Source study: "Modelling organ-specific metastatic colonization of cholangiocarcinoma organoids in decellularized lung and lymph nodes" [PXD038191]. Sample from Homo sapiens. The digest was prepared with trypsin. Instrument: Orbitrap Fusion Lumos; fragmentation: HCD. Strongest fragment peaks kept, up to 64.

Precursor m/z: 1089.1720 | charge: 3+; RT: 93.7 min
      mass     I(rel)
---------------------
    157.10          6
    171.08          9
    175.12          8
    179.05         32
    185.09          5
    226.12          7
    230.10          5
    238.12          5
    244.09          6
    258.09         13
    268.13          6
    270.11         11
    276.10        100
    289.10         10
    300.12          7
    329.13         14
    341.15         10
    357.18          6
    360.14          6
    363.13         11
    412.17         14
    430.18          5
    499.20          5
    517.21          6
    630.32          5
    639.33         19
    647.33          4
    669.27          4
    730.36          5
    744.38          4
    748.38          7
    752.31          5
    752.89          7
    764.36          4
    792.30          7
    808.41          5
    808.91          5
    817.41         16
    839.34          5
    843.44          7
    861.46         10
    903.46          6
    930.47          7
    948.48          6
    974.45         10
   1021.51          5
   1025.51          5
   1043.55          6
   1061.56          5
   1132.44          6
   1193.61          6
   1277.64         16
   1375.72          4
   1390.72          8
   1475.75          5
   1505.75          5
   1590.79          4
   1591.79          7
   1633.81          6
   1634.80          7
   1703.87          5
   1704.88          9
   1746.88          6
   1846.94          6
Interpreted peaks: 179.05: y1 | 276.10: y2 | 363.13: y3 | 792.30: y7 | 1132.44: y11 | 647.33: b6 | 748.38: b7 | 861.46: b8 | 948.48: b9 | 1061.56: b10 | 1277.64: b12 | 639.33: b12^2 | 1390.72: b13 | 752.89: b14^2 | 1633.81: b15 | 817.41: b15^2 | 1746.88: b16 | 258.09: y2-H2O | 517.21: y5-H2O | 730.36: b7-H2O | 843.44: b8-H2O | 930.47: b9-H2O | 1043.55: b10-H2O | 630.32: b12-H2O^2 | 744.38: b14-NH3^2 | 808.41: b15-H2O^2 | 808.91: b15-NH3^2 | 157.10: int SP-CO | 185.09: int SP | 226.12: int GAP | 244.09: int NE | 270.11: int PGD | 289.10: int C[Carbamidomethyl]GA | 329.13: int APC[Carbamidomethyl] | 341.15: int APGD | 357.18: int INE | 430.18: int PC[Carbamidomethyl]AT | 1634.80: b15 M+1
Leading candidate: LSAHTHTLSLTDINELVC[Carbamidomethyl]GAPGDAPC[Carbamidomethyl]ATSPC[Carbamidomethyl]
Confidence: almost certain
Calculated mass: 3264.4849 Da
Mass error: +2.8 ppm
Intensity explained: 73%
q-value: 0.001
Measured neutral mass: 3264.494 Da
Order not shown by the fragments: L1-H6, T11-D12, V17-A20, P21-A24, P25-T28